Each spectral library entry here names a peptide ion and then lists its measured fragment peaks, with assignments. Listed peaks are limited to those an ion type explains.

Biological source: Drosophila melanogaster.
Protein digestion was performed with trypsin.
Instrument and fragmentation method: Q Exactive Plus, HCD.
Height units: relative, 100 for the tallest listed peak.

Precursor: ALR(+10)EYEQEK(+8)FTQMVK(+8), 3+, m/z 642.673
```text
[1165.597,11] <b9>
[1029.487,63] <b8>
[1026.563,12] <y8>
[1012.464,8] <b8-NH3>
[1001.494,10] <a8>
[900.445,37] <b7>
[897.520,21] <y7>
[886.445,14] <b14²⁺>
[872.446,13] <a7>
[836.910,26] <b13²⁺>
[827.902,11] <b13-H2O²⁺>
[772.387,65] <b6>
[771.390,41] <b12²⁺>
[762.882,13] <b12-NH3²⁺>
[761.411,68] <y6>
[743.406,7] <y6-H2O>
[707.363,13] <b11²⁺>
[698.357,9] <b11-H2O²⁺>
[656.836,17] <b10²⁺>
[647.832,9] <b10-H2O²⁺>
[636.668,35] <prec-H2O³⁺>
[633.820,7] <y10-NH3²⁺>
[614.344,24] <y5>
[577.817,6] <y9²⁺>
[569.302,12] <y9-NH3²⁺>
[568.808,13] <y9-H2O²⁺>
[513.295,9] <y4>
[508.225,8] <internal FTQM>
[480.281,8] <b4>
[450.727,9] <b7²⁺>
[449.264,16] <y7²⁺>
[386.697,7] <b6²⁺>
[385.236,10] <y3>
[377.182,6] <internal FTQ>
[361.155,7] <internal TQM>
[351.238,9] <b3>
[254.195,27] <y2>
[249.123,6] <internal FT>
[230.114,8] <internal TQ>
[185.128,11] <b2>
[157.134,10] <a2>
[155.127,75] <y1>
[137.117,100] <y1-H2O>
[136.076,19] <imm(Y)>
```
Confidence in the match: almost certain

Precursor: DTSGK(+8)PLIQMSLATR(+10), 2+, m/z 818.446
```text
[1139.648,100] <y10>
[1042.598,2] <y9>
[929.513,7] <y8>
[816.426,11] <y7>
[809.443,12] <prec-H2O²⁺>
[760.934,10] <y14²⁺>
[710.411,4] <y13²⁺>
[707.384,2] <b7>
[688.369,4] <y6>
[666.894,3] <y12²⁺>
[638.381,4] <y11²⁺>
[570.328,4] <y10²⁺>
[557.331,3] <y5>
[497.245,9] <b5>
[479.235,3] <b5-H2O>
[470.299,2] <y4>
[361.136,4] <b4>
[357.215,2] <y3>
[343.125,9] <b4-H2O>
[286.103,5] <b3-H2O>
[281.170,17] <internal SGK(+8)>
[263.162,2] <internal SGK(+8)-H2O>
[217.084,4] <b2>
[185.130,4] <y1>
```
Confidence in the match: almost certain